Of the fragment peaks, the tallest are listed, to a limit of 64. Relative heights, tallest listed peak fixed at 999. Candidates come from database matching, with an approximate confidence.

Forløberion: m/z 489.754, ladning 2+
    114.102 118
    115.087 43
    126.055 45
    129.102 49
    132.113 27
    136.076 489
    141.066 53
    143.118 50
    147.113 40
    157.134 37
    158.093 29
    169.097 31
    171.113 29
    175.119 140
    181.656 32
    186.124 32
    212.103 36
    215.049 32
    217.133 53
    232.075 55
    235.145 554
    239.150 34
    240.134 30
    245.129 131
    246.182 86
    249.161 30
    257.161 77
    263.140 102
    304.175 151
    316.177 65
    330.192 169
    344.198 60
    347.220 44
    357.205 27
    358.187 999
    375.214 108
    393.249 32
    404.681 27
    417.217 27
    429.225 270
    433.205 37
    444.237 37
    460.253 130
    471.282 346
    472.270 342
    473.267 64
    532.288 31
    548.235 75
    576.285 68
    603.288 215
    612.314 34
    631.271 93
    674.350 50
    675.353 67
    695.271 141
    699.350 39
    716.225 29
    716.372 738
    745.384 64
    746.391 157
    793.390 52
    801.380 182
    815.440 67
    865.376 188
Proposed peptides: {"YVLDAQNR": "very strong, 99%"}
Modifications: none; Precursor neutral mass: 977.493 Da
Marked peaks: 136.076 (imm(Y)); 158.093 (y1-NH3); 175.119 (y1); 235.145 (a2); 245.129 (b2-H2O); 263.140 (b2); 603.288 (y5); 699.350 (y6-NH3); 716.372 (y6); 815.440 (y7)
Another precursor seems to contribute: IGIM(+15.99)DEER (2+), giving 171.113 (b2); 433.205 (y3); 548.235 (y4); 695.271 (y5); 865.376 (y7)

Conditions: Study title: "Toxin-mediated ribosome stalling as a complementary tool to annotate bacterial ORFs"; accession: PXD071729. The material is from Mycobacterium tuberculosis H37Rv. Protease: trypsin. Tandem mass spectra were obtained on Orbitrap Eclipse.